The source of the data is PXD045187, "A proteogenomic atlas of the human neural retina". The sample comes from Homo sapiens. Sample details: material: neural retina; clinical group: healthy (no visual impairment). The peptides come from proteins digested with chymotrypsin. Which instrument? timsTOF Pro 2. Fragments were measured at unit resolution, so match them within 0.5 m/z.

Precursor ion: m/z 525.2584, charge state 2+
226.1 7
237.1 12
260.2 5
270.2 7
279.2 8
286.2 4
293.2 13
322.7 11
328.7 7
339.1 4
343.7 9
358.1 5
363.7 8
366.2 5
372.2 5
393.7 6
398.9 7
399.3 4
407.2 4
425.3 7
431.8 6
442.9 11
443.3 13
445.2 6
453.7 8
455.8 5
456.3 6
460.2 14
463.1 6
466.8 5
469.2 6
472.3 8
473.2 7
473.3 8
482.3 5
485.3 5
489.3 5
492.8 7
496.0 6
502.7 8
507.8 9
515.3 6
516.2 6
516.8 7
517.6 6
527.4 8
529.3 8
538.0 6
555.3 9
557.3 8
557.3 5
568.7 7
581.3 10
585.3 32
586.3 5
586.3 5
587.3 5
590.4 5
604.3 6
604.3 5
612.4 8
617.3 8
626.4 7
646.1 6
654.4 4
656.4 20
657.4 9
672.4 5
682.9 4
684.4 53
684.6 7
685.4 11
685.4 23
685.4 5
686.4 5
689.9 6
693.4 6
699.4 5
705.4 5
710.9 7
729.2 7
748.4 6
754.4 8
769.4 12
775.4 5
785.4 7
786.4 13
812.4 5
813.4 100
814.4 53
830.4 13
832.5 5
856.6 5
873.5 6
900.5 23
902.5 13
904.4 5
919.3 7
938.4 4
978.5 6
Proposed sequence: LREWVESM, 0.99
Monoisotopic mass: 1048.5012 Da
Precursor mass error: +1.0 ppm
Backbone bonds with an ion: 6 of 7
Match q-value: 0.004
Measured neutral mass: 1048.502 Da
Peptide ends: one end was not made by the enzyme
Order not shown by the fragments: L1-R2
Annotated peaks:
237.1 → y2
270.2 → b2
293.2 → b4²⁺
366.2 → y3
399.3 → b3
585.3 → b4
586.3 → b4 iso1
656.4 → a5
684.4 → b5
813.4 → b6
814.4 → b6 iso1
900.5 → b7